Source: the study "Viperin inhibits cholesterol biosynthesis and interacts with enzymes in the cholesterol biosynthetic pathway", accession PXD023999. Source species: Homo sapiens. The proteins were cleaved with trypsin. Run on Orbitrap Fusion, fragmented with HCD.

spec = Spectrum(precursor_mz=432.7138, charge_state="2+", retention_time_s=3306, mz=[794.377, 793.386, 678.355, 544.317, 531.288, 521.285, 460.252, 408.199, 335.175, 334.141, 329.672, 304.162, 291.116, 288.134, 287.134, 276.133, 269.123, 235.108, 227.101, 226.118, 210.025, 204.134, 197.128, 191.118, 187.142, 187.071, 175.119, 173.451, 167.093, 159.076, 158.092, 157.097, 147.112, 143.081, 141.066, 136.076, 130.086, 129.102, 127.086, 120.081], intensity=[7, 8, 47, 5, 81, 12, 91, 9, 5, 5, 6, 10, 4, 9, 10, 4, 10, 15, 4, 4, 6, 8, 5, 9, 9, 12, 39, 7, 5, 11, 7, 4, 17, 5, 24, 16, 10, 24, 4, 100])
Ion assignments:
| m/z | ion |
|---|---|
| 120.081 | imm. F |
| 129.102 | internal GV-CO |
| 157.097 | internal GV |
| 158.092 | y1-NH3 |
| 159.076 | a2 |
| 175.119 | y1 |
| 187.071 | b2 |
| 276.133 | internal FAG |
| 287.134 | y2-NH3 |
| 304.162 | y2 |
| 334.141 | b3 |
| 460.252 | y4 |
| 531.288 | y5 |
| 678.355 | y6 |
| 793.386 | y7 |
Candidate: ADFAGVER
Confidence: near certain, 99%
Also possible: none
PTMs: none
Calculated monoisotopic mass: 863.4137 Da
Error: -0.8 ppm
Explained intensity: 68%
Bond coverage: 6 of 7
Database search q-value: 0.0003
Observed mass: 863.413 Da
Residues the ladder does not order: G5-V6